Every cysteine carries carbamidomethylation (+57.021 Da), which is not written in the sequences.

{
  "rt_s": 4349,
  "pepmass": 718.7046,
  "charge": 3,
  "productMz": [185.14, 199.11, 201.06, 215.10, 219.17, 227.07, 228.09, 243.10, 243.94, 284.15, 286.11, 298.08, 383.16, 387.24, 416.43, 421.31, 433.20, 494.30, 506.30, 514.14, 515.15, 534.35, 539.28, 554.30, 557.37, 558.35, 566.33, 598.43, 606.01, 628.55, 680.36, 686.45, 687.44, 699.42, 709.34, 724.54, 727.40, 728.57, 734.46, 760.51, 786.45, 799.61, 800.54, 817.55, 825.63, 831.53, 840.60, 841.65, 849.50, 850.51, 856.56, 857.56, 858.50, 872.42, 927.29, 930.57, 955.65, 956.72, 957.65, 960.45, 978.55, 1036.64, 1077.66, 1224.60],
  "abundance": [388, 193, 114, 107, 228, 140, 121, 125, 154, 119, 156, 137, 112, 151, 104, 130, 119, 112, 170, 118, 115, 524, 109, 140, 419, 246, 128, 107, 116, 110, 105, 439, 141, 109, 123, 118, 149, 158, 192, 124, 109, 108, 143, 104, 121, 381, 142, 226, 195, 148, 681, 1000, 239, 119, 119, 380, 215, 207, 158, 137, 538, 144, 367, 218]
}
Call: LHLGIPEAVFVEDVDSFMK(+8) [near certain]
Elemental formula: C93[13C]6H152N20[15N]2O29S | Calculated mass: 2153.0958 Da | Bond coverage: 10 of 18 | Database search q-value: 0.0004 | Protein match: Prefoldin subunit 3 (VBP1, P61758) | Species: Homo sapiens | Residues the ladder does not order: L1-G4, P6-A8, V14-S16, M18-K19
Assignments: y2 +MK(+8) 286.11; y3 +F 433.20; y6 +VDS 734.46; y7 +D 849.50; y8 +E 978.55; y10 +FV 1224.60; b4 421.31; b5 +I 534.35; b8 +PEA 831.53; b8++ 416.43; b9 +V 930.57; b10 +F 1077.66; y8-H2O 960.45; y9++ or b10++ 539.28; b7 or b14++ 760.51

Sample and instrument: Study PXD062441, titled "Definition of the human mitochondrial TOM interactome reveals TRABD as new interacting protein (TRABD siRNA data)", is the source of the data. The sample is from Homo sapiens. Sample conditions: strain: HEK293 Flp-In T-REx; material: whole cell lysate; medium: SILAC DMEM high glucose with 10% dialyzed FBS; time: 72 h after siRNA transfection; silac mix: TRABD siRNA versus non-targeting siRNA. The sample was digested using trypsin. Fragmentation by HCD; spectra measured on Orbitrap Ascend. The fragment scans are low resolution (about ±0.5 m/z).